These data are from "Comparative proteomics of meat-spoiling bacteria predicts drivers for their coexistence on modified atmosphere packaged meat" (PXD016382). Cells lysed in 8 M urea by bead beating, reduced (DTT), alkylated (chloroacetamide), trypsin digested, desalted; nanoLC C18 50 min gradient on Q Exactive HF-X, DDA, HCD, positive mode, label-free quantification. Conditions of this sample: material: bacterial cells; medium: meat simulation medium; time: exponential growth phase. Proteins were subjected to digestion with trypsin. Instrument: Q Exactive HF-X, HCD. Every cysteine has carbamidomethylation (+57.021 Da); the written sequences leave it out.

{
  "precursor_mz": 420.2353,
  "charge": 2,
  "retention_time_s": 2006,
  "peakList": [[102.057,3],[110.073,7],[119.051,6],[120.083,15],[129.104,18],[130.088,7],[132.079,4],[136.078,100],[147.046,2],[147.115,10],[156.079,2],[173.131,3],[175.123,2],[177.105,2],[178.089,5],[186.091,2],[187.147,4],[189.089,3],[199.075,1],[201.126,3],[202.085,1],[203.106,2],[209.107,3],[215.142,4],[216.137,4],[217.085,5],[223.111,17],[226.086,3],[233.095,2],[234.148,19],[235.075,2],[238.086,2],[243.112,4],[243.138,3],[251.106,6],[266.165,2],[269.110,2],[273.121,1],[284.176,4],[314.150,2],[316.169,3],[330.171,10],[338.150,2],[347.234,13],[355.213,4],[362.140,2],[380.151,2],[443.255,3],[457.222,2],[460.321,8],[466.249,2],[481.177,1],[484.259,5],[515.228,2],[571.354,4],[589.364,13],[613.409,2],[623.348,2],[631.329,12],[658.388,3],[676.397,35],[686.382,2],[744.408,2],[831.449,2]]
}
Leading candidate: YSEILSK
How sure: 99%
Other candidates: -
Theoretical neutral mass: 838.4436 Da
Error: +14.8 ppm
Explained intensity: 72%
Order not fixed by the main ion series: none
Matched peaks: y1+ at 147.115; y2+ at 234.148; y3+ at 347.234; y4+ at 460.321; y5+ at 589.364; y6+ at 676.397; b2+ at 251.106; b3+ at 380.151; y1-H2O+ at 129.104; y1-NH3+ at 130.088; y2-H2O+ at 216.137; y5-H2O+ at 571.354; y6-H2O+ at 658.388; b2-H2O+ at 233.095; b3-H2O+ at 362.140; a2+ at 223.111; int(LS-CO) at 173.131; int(SE-CO) at 189.089; int(SE-H2O) at 199.075; int(LS) at 201.126; int(EI-CO) at 215.142; int(SE) at 217.085; int(EI) at 243.138; int(SEI) at 330.171; int(SEIL) at 443.255; immonium E at 102.057; immonium Y at 136.078